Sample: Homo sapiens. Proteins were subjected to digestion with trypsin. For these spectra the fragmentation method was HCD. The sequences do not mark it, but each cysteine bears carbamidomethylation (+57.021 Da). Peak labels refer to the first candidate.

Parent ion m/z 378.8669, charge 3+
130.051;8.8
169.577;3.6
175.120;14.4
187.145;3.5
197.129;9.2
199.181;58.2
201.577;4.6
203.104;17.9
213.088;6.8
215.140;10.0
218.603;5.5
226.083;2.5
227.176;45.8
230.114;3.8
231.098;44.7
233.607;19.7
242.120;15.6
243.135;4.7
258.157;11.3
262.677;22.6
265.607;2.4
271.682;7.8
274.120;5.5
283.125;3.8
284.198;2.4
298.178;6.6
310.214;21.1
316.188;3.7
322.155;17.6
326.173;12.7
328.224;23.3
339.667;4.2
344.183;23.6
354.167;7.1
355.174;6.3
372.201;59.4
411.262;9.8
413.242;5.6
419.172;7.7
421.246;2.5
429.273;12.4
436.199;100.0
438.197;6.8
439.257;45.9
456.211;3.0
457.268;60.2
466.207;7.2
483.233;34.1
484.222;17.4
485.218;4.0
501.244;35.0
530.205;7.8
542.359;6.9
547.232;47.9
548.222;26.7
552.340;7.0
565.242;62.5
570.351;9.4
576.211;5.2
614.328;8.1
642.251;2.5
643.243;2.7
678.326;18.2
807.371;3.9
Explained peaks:
175.120	y1
322.155	y2
436.199	y3
218.603	y3(2+)
565.242	y4
283.125	y4(2+)
678.326	y5
339.667	y5(2+)
807.371	y6
227.176	b2
328.224	b3
457.268	b4
570.351	b5
258.157	y2-CH4SO
372.201	y3-CH4SO
419.172	y3-NH3
501.244	y4-CH4SO
547.232	y4-H2O
274.120	y4-H2O(2+)
614.328	y5-CH4SO
310.214	b3-H2O
439.257	b4-H2O
552.340	b5-H2O
199.181	a2
429.273	a4
542.359	a5
187.145	internal IT-CO
197.129	internal IT-H2O
203.104	internal TE-CO
213.088	internal TE-H2O
215.140	internal IT
231.098	internal TE
243.135	internal EI
326.173	internal ITE-H2O
344.183	internal ITE
First choice: LITEIENM(ox)R (99%)
Elemental formula: C47H83N13O17S; Protein: Pre-mRNA-processing factor 39 (PRPF39, Q86UA1); Position in protein: 302-310; Species: Homo sapiens; Neutral mass: 1133.579 Da